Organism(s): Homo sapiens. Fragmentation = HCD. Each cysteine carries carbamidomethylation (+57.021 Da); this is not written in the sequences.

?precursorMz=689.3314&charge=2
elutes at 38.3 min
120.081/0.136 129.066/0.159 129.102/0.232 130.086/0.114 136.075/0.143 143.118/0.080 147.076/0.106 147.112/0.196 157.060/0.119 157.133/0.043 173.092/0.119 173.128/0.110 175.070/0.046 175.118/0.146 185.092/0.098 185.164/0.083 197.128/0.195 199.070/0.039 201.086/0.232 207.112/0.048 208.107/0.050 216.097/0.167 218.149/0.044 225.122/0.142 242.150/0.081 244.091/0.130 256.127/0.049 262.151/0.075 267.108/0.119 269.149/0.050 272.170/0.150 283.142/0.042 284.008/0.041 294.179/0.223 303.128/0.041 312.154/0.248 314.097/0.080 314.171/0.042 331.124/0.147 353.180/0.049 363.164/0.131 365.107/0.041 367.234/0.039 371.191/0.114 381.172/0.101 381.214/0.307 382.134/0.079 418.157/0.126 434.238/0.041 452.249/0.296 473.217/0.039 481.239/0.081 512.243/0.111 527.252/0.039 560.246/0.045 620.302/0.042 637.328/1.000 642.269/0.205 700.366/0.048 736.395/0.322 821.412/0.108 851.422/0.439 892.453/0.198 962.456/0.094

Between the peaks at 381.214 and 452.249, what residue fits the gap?
The match is alanine (A): gap 71.035, residue mass 71.037.

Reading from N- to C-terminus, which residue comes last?
It is lysine (K).

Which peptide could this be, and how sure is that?
[-17.0265]-QLSSQDVGQASFK
P(correct): 0.99
Other contenders: none in contention

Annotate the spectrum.
immonium F: 120.081
y1-H2O: 129.102
y1-NH3: 130.086
internal SS-CO: 147.076
y1: 147.112
internal SS-H2O: 157.060
internal SS: 175.070
a2: 197.128
b2-H2O: 207.112
internal SQ: 216.097
b2: 225.122
internal QD: 244.091
y2: 294.179
internal SSQ: 303.128
b3: 312.154
internal SQD: 331.124
b4-H2O: 381.172
y3: 381.214
internal SSQD: 418.157
y4-H2O: 434.238
y4: 452.249
y9-H2O 2+: 481.239
y6-NH3: 620.302
y6: 637.328
b6: 642.269
y7: 736.395
y8: 851.422
y9-NH3: 962.456